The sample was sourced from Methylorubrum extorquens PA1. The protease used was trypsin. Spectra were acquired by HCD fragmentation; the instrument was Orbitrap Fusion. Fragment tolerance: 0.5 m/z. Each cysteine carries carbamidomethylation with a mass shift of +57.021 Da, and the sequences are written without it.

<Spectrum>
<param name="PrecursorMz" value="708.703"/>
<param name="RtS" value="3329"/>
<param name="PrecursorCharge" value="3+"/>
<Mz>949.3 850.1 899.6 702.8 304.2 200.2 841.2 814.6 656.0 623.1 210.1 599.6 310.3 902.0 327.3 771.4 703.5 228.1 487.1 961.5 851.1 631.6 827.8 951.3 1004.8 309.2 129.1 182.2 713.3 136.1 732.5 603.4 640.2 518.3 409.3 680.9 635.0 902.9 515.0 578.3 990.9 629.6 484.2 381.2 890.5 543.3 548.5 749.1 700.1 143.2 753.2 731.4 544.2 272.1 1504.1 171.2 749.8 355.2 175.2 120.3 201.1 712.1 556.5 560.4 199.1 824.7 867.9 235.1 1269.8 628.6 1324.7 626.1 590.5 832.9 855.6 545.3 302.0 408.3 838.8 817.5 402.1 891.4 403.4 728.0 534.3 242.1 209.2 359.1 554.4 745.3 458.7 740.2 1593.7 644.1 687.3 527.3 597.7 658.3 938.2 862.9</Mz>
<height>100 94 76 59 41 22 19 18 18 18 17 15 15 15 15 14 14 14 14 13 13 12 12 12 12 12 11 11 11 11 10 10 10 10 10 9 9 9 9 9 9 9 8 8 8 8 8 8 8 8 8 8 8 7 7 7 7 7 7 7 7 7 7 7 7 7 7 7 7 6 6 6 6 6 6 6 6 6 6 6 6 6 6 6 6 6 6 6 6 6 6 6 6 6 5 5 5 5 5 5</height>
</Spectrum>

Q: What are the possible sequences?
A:
1) QVVVASDRPPTELEALDER - 0.99

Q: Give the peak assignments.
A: 175.2 y1, 304.2 y2, 603.4 y5, 732.5 y6, 1269.8 y11, 713.3 y12^2+, 814.6 y14^2+, 850.1 y15^2+, 899.6 y16^2+, 949.3 y17^2+, 228.1 b2, 327.3 b3, 855.6 b8, 640.2 b12^2+, 402.1 y3-17, 890.5 y16-18^2+, 309.2 b3-18, 310.3 b3-17, 408.3 b4-18, 409.3 b4-17, 631.6 b12-18^2+, 902.0 b17-18^2+, 200.2 a2, 210.1 b2-18 or y3^2+, 702.8 precursor-18^3+